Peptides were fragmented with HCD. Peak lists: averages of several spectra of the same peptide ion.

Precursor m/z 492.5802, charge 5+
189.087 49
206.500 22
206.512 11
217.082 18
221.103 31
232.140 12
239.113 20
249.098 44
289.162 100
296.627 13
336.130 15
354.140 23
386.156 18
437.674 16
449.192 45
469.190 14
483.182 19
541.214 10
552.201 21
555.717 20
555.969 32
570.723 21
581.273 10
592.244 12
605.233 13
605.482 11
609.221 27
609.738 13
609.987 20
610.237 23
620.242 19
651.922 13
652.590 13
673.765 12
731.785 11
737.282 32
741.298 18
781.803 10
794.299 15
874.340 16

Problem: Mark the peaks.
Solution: 289.16 is y3, 189.09 is a2, 449.19 is y4, 737.28 is y7, 354.14 is b3, 570.72 is y10(2+), 552.20 is y5, 483.18 is b4, 217.08 is b2, 874.34 is y8, 437.67 is y8(2+), 336.13 is b3-H2O, 469.19 is y12(3+), 232.14 is y2

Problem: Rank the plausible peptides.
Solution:
1) SEHEH(ph)CGHGHQHEHGQCC(cam)GGR - 99%

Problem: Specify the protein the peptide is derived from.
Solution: Transcriptional regulator YqjI (yqjI, P64588), residues 26 to 46.

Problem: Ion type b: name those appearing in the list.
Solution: b2, b3 and b4.

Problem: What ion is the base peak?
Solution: The peak at m/z 289.162 is assigned to y3, which represents the last 3 residues (GGR), charge 1+.